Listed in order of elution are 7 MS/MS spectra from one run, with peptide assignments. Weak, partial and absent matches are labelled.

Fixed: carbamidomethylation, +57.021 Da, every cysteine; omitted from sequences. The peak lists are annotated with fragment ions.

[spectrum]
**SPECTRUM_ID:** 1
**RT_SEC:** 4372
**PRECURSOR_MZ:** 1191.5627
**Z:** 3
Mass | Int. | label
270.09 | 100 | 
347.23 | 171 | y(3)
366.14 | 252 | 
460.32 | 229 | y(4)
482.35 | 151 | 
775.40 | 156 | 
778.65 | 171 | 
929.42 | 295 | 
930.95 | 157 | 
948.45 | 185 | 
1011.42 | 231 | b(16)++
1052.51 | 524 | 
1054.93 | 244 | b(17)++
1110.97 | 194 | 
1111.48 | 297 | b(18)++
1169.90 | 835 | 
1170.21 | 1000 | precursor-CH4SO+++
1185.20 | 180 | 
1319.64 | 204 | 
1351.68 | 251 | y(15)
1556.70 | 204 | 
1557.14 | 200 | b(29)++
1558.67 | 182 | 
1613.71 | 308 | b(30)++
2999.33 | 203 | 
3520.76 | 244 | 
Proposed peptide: KECEN[+0.9840]CDCLQGFQLTHSLGGGTGSGM[+15.9949]GTLLISK - 0.25 / KECENCDCLQGFQ[+0.9840]LTHSLGGGTGSGM[+15.9949]GTLLISK - 0.15 / KECENCDCLQ[+0.9840]GFQLTHSLGGGTGSGM[+15.9949]GTLLISK - 0.15
These differ only in where the modification sits.

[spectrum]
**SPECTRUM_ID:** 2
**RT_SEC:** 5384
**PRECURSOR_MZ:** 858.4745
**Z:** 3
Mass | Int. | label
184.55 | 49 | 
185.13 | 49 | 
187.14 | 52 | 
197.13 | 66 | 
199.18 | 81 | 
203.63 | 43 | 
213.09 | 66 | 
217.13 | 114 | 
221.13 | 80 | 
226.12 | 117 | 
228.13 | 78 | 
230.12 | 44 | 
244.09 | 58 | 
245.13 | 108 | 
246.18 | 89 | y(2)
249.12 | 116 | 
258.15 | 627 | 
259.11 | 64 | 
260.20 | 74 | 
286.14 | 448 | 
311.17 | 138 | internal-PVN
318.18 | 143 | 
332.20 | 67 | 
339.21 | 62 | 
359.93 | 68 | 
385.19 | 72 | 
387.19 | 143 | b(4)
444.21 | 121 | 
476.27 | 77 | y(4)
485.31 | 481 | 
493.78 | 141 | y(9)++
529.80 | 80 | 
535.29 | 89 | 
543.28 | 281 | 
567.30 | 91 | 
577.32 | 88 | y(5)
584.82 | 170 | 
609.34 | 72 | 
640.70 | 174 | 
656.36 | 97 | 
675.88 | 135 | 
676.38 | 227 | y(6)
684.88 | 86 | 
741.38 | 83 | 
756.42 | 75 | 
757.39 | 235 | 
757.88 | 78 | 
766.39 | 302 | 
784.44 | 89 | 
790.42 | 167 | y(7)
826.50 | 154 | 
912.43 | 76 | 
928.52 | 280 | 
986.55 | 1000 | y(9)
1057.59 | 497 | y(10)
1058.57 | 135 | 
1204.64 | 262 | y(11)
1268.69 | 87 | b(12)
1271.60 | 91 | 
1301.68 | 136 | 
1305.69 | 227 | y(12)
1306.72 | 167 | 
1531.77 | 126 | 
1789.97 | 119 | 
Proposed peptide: VETGILRPGM[+15.9949]VVTFAPVNVTTEVK - 0.35

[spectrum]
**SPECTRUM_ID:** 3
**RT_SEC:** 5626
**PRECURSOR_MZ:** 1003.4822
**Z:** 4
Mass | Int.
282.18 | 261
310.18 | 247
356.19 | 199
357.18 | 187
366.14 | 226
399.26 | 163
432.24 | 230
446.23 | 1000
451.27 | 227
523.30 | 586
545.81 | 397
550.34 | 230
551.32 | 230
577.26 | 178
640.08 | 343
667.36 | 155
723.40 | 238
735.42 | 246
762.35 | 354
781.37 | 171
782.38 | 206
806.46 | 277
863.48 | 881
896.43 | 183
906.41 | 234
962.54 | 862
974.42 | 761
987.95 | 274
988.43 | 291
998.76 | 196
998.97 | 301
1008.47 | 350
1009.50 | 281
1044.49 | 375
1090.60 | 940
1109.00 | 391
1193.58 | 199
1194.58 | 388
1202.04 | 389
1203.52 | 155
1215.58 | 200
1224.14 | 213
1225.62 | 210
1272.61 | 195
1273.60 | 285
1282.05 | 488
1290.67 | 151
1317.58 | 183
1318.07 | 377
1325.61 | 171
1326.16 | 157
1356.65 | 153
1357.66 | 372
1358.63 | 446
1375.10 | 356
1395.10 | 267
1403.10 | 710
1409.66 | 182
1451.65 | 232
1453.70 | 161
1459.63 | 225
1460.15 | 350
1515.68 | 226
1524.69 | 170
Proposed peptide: none found

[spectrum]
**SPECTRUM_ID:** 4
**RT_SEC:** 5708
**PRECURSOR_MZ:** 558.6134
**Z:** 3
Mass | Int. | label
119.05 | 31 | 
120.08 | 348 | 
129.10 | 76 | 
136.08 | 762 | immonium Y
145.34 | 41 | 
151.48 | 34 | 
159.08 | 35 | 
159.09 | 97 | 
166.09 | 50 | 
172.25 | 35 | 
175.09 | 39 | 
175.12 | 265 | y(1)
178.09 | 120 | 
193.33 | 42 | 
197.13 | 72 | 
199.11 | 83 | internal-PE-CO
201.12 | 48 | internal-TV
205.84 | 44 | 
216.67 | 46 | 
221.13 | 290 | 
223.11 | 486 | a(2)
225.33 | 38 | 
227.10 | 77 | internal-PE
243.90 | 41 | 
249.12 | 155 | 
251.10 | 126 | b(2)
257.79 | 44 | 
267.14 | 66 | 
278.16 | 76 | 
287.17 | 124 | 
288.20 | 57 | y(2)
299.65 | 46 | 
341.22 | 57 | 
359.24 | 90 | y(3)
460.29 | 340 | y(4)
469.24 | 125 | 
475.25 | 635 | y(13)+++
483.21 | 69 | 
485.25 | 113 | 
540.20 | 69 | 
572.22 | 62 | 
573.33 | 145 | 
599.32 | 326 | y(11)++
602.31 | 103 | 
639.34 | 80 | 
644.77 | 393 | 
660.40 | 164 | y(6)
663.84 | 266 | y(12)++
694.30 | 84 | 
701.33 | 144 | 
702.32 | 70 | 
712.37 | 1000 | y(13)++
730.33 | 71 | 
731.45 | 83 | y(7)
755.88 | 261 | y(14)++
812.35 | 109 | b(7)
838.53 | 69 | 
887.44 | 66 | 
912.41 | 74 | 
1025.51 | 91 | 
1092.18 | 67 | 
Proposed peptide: YSPEEIAMATVTALR with a sodium ion in place of a proton (+21.982 Da); the site is not settled - 0.90

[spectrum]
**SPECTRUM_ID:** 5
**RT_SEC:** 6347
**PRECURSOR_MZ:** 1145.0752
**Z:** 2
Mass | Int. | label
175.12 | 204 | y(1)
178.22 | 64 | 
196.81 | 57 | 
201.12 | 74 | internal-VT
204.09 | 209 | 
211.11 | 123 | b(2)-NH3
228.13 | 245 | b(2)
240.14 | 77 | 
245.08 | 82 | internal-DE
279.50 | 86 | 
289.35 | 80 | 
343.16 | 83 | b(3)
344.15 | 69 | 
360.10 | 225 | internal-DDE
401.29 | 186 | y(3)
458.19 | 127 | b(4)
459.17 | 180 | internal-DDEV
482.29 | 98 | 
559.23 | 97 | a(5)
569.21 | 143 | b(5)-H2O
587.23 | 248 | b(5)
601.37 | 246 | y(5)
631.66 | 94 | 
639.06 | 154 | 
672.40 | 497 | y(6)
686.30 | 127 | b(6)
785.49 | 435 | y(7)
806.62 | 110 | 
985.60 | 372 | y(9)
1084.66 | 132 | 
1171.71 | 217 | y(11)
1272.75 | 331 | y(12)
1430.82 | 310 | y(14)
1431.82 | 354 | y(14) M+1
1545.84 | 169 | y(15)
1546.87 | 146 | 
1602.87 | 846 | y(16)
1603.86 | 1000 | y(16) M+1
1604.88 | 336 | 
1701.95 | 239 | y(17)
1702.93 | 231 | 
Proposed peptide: VQDDEVGDGTTSVTVLAAELLR at M+1 - 0.40

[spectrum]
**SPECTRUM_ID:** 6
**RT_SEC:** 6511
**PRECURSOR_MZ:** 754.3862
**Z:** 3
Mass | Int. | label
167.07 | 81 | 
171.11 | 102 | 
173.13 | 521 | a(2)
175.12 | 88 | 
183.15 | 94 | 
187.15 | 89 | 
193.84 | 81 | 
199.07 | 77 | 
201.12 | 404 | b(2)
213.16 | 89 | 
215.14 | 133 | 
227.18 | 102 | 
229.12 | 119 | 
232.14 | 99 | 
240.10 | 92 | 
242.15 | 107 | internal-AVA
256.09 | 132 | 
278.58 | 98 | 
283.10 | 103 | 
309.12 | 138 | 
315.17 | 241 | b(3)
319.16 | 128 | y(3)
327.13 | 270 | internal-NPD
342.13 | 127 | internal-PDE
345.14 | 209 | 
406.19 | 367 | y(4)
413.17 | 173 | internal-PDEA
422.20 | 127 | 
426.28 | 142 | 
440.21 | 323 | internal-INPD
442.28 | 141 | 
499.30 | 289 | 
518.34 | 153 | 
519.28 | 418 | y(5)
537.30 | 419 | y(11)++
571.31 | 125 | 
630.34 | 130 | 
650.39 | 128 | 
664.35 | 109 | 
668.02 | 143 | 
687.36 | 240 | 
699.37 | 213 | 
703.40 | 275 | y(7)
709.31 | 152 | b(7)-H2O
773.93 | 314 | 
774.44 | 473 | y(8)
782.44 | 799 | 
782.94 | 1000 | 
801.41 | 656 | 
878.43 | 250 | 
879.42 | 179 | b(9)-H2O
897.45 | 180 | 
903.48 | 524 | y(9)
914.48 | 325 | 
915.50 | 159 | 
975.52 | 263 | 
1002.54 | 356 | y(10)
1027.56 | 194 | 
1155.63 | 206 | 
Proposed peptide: SINPDEAVAYGAAVQ[+0.9840]AAILSGDK - 0.90

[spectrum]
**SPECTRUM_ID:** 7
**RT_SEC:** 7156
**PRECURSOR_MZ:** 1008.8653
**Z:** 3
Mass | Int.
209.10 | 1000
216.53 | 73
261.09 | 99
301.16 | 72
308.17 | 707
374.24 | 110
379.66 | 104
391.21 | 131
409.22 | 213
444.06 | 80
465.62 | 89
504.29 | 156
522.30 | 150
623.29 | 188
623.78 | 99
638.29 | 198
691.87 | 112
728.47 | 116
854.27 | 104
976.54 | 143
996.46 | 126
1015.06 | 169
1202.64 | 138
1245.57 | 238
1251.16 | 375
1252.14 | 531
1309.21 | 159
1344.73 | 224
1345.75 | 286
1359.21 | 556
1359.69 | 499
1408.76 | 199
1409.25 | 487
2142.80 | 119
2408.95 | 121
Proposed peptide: none found

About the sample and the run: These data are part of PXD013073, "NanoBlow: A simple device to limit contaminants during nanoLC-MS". The sample analysed here came from Mus musculus. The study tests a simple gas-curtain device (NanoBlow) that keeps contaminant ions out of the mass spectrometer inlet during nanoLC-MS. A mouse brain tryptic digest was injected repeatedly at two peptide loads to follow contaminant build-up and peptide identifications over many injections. Conditions of this sample: material: brain tryptic digest; dose: 100 ng peptide injected. The digestion used trypsin. Run on Q Exactive, fragmented with HCD.